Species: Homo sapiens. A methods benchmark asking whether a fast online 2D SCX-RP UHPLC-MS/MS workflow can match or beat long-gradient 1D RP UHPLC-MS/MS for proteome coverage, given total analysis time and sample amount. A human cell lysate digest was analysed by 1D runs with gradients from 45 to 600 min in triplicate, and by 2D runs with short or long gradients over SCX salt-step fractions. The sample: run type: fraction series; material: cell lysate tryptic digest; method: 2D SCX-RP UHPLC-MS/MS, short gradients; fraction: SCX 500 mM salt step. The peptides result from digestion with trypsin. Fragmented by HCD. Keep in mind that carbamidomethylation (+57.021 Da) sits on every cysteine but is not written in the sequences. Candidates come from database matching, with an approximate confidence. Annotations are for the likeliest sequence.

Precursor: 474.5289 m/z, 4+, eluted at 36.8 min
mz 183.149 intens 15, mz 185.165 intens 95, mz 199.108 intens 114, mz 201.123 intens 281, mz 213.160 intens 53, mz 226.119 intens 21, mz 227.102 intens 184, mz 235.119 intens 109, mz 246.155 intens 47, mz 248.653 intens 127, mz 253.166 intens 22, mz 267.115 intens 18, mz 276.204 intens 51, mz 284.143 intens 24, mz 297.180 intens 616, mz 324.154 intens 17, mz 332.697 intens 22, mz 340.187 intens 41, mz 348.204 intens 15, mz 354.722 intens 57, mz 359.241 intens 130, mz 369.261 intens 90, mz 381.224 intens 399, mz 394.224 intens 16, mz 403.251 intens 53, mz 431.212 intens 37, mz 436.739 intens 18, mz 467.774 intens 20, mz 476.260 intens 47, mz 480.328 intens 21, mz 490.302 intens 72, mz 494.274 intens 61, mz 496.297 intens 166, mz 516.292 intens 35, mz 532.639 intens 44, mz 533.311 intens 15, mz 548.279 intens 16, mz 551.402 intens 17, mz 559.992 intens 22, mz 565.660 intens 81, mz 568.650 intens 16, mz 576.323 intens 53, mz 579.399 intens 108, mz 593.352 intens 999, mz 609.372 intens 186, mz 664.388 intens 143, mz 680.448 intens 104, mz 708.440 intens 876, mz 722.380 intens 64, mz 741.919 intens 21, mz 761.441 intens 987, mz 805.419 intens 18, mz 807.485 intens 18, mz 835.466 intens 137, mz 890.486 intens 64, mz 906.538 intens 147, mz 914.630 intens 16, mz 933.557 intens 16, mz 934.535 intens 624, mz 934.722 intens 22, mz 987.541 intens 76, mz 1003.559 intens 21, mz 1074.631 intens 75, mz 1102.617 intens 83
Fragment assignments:
246.155: y2
359.241: y3
496.297: y4
248.653: y4++
593.352: y5
297.180: y5++
664.388: y6
332.697: y6++
761.441: y7
381.224: y7++
890.486: y8
987.541: y9
494.274: y9++
741.919: y13++
532.639: y14+++
565.660: y15+++
201.123: b2
576.323: y5-NH3
185.165: internal-IV-CO
199.108: internal-EP-CO
213.160: internal-IV
227.102: internal-EP
235.119: internal-PH
324.154: internal-PQ[Deamidated]P
340.187: internal-PLE
348.204: internal-PHL
369.261: internal-VIR
480.328: internal-IRPL
516.292: internal-PAPHL
Proposed sequence: SIVIRPLEPQ[Deamidated]PAPHLAR (prob. 99%)
Mods: deamidation on Q10 | Precursor error: +4.0 ppm | Matched intensity: 62% | Backbone bonds with an ion: 11 of 16 | Source protein: 116 kDa U5 small nuclear ribonucleoprotein component (EFTUD2, Q15029) | Species: Homo sapiens | Neutral mass: 1894.086 Da | Order not fixed by the main ion series: S1-I2, R5-E8, A16-R17